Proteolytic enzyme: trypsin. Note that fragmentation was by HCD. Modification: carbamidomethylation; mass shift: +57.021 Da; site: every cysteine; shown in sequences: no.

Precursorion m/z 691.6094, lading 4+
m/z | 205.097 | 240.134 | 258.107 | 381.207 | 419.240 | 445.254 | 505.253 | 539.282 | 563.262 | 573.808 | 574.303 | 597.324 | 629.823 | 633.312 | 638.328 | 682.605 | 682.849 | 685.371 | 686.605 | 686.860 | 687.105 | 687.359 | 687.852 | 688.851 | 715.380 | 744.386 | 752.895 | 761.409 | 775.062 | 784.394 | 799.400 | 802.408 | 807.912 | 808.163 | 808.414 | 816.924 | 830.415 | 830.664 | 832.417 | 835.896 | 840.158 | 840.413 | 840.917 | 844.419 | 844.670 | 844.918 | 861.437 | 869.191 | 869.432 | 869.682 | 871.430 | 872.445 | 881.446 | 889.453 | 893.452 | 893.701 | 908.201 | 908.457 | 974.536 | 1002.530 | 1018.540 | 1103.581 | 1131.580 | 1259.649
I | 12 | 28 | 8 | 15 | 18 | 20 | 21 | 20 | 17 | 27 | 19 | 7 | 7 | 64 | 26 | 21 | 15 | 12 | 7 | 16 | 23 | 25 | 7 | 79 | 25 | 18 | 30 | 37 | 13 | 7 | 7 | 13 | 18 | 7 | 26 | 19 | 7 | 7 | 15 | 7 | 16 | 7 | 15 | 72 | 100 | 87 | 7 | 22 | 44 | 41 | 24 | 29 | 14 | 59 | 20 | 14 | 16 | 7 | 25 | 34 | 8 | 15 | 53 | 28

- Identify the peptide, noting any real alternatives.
  1. SSWRVVSSIEQKTEGAEKKQQMAR, 99%

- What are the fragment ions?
  m/z 688.851: y12^2
m/z 633.312: y5
m/z 889.453: b8
m/z 1131.580: b10
m/z 761.409: y6
m/z 1002.530: b9
m/z 752.895: y13^2
m/z 872.445: y15-H2O^2
m/z 1259.649: b11
m/z 573.808: y10^2
m/z 808.414: y14-NH3^2
m/z 638.328: y11^2
m/z 715.380: b6
m/z 974.536: a9
m/z 687.359: prec-NH3^4
m/z 871.430: b8-H2O
m/z 687.105: prec-H2O^4
m/z 505.253: y4
m/z 445.254: y7^2
m/z 816.924: y14^2
m/z 807.912: y14-H2O^2
m/z 744.386: y6-NH3
m/z 1103.581: a10
m/z 381.207: y6^2
m/z 881.446: y15^2
m/z 802.408: b7
m/z 685.371: b12-H2O^2
m/z 258.107: int(EQ)
m/z 1018.540: y8
m/z 629.823: y11-NH3^2

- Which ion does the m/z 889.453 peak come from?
  The peak at m/z 889.453 is b8: the first 8 residues (SSWRVVSS), charge 1+.